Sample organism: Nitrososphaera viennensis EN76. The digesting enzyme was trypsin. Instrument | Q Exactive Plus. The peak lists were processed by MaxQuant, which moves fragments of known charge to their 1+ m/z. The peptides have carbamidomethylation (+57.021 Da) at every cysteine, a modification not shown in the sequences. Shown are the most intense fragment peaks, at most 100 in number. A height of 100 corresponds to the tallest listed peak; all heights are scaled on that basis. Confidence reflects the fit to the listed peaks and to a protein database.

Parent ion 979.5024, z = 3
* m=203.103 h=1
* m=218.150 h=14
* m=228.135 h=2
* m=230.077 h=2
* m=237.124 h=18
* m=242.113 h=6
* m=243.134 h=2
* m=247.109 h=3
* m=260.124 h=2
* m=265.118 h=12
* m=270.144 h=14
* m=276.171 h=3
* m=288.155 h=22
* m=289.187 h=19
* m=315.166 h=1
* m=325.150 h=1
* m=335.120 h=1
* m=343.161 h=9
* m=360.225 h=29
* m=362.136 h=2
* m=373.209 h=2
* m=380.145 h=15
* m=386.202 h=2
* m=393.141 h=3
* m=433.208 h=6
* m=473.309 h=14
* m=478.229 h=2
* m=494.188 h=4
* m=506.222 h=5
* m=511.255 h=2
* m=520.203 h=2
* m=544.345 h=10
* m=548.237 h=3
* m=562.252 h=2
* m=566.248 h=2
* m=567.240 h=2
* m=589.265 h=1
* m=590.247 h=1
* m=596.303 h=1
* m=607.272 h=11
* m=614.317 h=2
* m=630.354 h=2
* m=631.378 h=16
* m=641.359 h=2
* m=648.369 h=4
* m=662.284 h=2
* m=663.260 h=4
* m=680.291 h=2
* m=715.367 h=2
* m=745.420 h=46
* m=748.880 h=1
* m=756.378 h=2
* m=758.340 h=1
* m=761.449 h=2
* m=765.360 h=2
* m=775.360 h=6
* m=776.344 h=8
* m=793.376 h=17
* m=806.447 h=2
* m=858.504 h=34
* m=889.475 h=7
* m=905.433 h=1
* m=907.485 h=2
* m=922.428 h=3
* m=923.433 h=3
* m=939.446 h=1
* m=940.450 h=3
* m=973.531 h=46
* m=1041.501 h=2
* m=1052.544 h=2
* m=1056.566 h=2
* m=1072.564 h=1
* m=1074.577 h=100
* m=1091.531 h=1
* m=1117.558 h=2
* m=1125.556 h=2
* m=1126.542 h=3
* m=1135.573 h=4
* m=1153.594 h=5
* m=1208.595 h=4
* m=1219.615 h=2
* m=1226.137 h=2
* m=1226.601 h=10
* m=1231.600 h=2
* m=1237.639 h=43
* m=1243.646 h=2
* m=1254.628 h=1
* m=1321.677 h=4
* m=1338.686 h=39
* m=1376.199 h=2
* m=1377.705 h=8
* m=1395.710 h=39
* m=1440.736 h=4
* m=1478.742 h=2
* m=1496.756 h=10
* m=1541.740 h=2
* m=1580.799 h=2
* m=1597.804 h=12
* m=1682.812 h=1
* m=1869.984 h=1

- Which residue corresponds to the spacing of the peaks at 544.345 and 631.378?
  They sit 87.033 apart, and that matches serine (S) (residue mass 87.032).

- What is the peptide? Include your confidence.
  SVTYDNIFKGTLTTGTYTDINSALAAAK (almost certain, 99%)

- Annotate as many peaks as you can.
  218.150 -> y(2), 289.187 -> y(3), 360.225 -> y(4), 473.309 -> y(5), 544.345 -> y(6), 631.378 -> y(7), 745.420 -> y(8), 858.504 -> y(9), 973.531 -> y(10), 1074.577 -> y(11), 1237.639 -> y(12), 1338.686 -> y(13), 1395.710 -> y(14), 1496.756 -> y(15), 748.880 -> y(15)^2, 1597.804 -> y(16), 1072.564 -> y(21)^2, 1243.646 -> y(24)^2, 288.155 -> b(3), 566.248 -> b(5), 680.291 -> b(6), 793.376 -> b(7), 1125.556 -> b(10), 1226.601 -> b(11), 1440.736 -> b(13), 1056.566 -> y(11)-18, 1377.705 -> y(14)-18, 1478.742 -> y(15)-18, 270.144 -> b(3)-18, 433.208 -> b(4)-18, 548.237 -> b(5)-18, 663.260 -> b(6)-17, 775.360 -> b(7)-18, 776.344 -> b(7)-17, 922.428 -> b(8)-18, 1208.595 -> b(11)-18, 1321.677 -> b(12)-18, 1580.799 -> b(15)-18, 1682.812 -> b(16)-17, 203.103 -> internal-TT, 228.135 -> internal-NI, 230.077 -> internal-DN, 237.124 -> internal-TY-28, 242.113 -> internal-TTG-18, 247.109 -> internal-TY-18, 260.124 -> internal-TTG, 265.118 -> internal-TY, 276.171 -> internal-FK, 315.166 -> internal-INS, 343.161 -> internal-DNI, 362.136 -> internal-TYD-18, 373.209 -> internal-GTLT, 380.145 -> internal-TYD, 386.202 -> internal-INSA, 393.141 -> internal-YDN, 494.188 -> internal-TYDN, 506.222 -> internal-YDNI, 923.433 -> b(8)-18 isotope

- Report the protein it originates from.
  Flagellin (flaB3, A0A060HNS8), residues 116 to 143.